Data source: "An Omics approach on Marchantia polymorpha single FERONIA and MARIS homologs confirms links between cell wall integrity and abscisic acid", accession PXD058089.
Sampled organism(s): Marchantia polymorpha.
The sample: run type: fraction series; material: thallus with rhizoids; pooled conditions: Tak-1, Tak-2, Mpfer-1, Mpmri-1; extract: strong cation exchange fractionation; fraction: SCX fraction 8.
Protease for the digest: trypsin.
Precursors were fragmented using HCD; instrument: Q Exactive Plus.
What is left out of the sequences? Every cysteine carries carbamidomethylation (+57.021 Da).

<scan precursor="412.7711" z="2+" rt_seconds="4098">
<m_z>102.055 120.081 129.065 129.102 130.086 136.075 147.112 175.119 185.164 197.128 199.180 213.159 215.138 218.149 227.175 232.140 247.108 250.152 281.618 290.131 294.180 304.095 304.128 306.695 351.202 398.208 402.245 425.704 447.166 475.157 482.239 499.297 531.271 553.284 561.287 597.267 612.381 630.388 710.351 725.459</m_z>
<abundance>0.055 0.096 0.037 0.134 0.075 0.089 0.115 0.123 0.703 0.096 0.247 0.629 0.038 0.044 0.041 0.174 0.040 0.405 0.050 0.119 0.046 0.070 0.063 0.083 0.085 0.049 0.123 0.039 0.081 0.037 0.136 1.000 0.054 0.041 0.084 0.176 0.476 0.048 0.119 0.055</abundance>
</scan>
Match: VILPGLGR
Probability: 0.99
Mods: none
Backbone bonds with an ion: 6 of 7
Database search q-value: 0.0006
Labelled peaks:
mz,ion
175.119,y1
185.164,a2
213.159,b2
232.140,y2
250.152,y5 2+
306.695,y6 2+
402.245,y4
499.297,y5
612.381,y6
725.459,y7
Apparently also in the isolation window: LLDMGFK (2+, m/z 412.22): y1 147.112, b2 227.175, y2 294.180, y3 351.202, y4 482.239, y5 597.267, y6 710.351